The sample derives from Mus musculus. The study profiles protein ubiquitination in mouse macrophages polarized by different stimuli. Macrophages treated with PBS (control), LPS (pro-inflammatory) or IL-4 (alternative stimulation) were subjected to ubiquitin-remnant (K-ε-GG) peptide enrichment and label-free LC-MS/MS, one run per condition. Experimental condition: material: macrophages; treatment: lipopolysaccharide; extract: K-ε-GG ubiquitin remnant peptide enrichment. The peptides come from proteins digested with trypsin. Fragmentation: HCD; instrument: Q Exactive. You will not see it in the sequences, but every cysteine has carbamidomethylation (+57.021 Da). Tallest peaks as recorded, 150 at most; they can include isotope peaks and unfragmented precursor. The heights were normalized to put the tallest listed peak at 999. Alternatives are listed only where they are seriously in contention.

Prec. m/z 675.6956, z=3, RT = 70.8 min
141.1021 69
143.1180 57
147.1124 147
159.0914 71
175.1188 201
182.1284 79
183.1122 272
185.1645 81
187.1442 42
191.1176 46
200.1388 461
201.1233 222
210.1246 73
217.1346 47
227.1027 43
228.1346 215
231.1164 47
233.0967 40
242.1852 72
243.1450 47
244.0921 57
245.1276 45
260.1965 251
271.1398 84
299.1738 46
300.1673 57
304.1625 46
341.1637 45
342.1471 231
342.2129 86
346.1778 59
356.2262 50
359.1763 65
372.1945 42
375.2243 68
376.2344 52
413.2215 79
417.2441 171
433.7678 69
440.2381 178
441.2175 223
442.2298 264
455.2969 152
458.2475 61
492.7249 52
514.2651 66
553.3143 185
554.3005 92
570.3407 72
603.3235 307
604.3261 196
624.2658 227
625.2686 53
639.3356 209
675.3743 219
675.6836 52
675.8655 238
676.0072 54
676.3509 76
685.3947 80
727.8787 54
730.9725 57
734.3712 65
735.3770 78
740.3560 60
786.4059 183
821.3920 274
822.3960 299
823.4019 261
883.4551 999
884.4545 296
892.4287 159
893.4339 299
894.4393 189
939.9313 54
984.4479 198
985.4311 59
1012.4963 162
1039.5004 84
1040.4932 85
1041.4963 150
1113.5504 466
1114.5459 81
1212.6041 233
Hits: {"QVMVLK(+114.04)VTEPFTYDLK": "99%"}
Chemical formula: C93H149N21O27S | Organism: Mus musculus | Order taken from the database: Q1-V2, T12-Y13
Explained peaks: y1 147.1124, int(VT-H2O) 183.1122, a2 200.1388, int(VT) 201.1233, b2-H2O 210.1246, int(PF-CO) 217.1346, int(EP) 227.1027, b2 228.1346, int(VM) 231.1164, y2-H2O 242.1852, int(PF) 245.1276, y2 260.1965, b3-H2O 341.1637, b3-NH3 342.1471, int(K(+114.04)V) 342.2129, int(PFT) 346.1778, int(LK(+114.04)) 356.2262, b3 359.1763, y3 375.2243, b4-H2O 440.2381, b4-NH3 441.2175, y7²⁺ 442.2298, int(VLK(+114.04)) 455.2969, b4 458.2475, b5-H2O 553.3143, b5-NH3 554.3005, int(PFTYD) 624.2658, int(PFTYD) 13C 625.2686, y5 639.3356, y11²⁺ 727.8787, y6 786.4059, y7 883.4551, y7 13C 884.4545, y8 1012.4963, y9 1113.5504, y9 13C 1114.5459, y10 1212.6041